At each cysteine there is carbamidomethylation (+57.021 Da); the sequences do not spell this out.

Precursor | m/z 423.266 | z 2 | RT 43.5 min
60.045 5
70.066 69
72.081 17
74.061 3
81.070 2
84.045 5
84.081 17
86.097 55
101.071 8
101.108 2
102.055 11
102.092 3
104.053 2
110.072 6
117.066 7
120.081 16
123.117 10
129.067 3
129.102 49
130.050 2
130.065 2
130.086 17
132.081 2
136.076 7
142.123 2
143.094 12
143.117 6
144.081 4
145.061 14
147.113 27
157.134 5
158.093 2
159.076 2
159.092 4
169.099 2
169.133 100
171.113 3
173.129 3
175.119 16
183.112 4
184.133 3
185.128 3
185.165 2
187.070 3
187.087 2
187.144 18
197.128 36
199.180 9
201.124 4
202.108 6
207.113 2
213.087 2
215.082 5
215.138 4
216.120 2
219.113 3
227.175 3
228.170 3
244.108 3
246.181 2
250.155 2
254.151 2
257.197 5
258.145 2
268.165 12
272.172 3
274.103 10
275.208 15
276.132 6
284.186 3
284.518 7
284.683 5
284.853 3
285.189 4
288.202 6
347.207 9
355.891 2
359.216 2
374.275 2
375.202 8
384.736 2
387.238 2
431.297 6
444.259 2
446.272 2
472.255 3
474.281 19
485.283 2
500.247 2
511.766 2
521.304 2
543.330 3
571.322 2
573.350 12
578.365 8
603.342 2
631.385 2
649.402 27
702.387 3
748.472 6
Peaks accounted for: imm P at 70.066; imm V at 72.081; imm K-NH3 at 84.081; imm K at 101.108; imm F at 120.081; y1-H2O at 129.102; y1-NH3 at 130.086; internal VA-CO at 143.117; y1 at 147.113; a2 at 169.133; internal VA at 171.113; b2 at 197.128; internal AF at 219.113; internal VK at 228.170; b3-H2O at 250.155; y2-H2O at 257.197; b3 at 268.165; y2 at 275.208; internal AFG at 276.132; y3 at 374.275; internal VAFG at 375.202; y4 at 431.297; a5 at 444.259; b5 at 472.255; a6 at 543.330; b6 at 571.322; y5 at 578.365; y6 at 649.402; y7 at 748.472
Proposed sequence: PVAFGVKK (99%)
Chemical formula: C41H68N10O9; Theoretical neutral mass: 844.5171 Da; Explained intensity: 55%

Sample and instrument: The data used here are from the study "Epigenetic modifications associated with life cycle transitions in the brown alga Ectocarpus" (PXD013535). The sample material stems from Ectocarpus siliculosus. Sample conditions: strain: Ec32; material: histones from isolated nuclei; extract: acid-extracted histones, SDS-PAGE gel band, protease digest. Enzyme used for proteolysis: trypsin. Tandem mass spectra were obtained on Q Exactive HF-X by means of HCD fragmentation.